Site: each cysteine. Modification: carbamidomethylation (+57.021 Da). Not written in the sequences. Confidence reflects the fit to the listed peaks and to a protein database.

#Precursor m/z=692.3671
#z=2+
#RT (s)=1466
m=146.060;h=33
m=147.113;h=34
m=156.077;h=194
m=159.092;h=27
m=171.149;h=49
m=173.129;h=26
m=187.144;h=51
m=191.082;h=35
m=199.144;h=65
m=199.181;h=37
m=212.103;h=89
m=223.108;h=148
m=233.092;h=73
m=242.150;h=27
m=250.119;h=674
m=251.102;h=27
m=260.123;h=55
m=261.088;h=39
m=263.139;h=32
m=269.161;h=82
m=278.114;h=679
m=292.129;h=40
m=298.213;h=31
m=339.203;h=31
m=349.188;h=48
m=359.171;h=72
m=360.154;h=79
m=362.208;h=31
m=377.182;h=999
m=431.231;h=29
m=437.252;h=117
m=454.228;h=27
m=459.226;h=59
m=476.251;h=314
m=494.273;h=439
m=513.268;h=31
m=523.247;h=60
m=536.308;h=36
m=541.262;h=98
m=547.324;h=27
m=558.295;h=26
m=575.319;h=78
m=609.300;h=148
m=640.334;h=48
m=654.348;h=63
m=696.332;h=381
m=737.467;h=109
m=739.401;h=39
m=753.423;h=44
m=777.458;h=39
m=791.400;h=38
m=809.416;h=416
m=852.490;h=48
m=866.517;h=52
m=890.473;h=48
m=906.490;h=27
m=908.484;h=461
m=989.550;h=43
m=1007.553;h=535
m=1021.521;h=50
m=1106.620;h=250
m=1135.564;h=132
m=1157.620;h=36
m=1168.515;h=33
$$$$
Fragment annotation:
y1 156.077
int VV-CO 171.149
int VV 199.144
a2 250.119
b2-NH3 261.088
int YV 263.139
y2 269.161
b2 278.114
int VVV 298.213
int GPAL 339.203
a3 349.188
b3-H2O 359.171
b3-NH3 360.154
int YVV 362.208
b3 377.182
y4 437.252
b4-NH3 459.226
b4 476.251
y5 494.273
a5 547.324
b5-NH3 558.295
b5 575.319
y6 609.300
y7 696.332
y8-H2O 791.400
y8 809.416
y9 908.484
y10-H2O 989.550
y10 1007.553
y11 1106.620
Top hit: NYVVVLSDGPALH
Probability correct: 99%
Mods: none; Calculated mass: 1382.7194 Da; Error: +0.2 ppm; Share of listed intensity explained: 79%; Bonds covered: 10 of 12; Precursor neutral mass: 1382.720 Da; Order not shown by the fragments: N1-Y2, P10-A11

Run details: Material from Homo sapiens was analysed. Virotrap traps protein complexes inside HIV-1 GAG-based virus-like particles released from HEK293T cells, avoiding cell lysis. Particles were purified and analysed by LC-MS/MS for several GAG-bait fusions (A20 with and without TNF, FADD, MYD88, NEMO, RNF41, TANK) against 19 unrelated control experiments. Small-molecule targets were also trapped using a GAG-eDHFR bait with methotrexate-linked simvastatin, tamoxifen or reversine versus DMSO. Conditions of this sample: strain: HEK293T; material: virus-like particles; genotype: GAG-unrelated bait (control). Peptide fragmentation: HCD.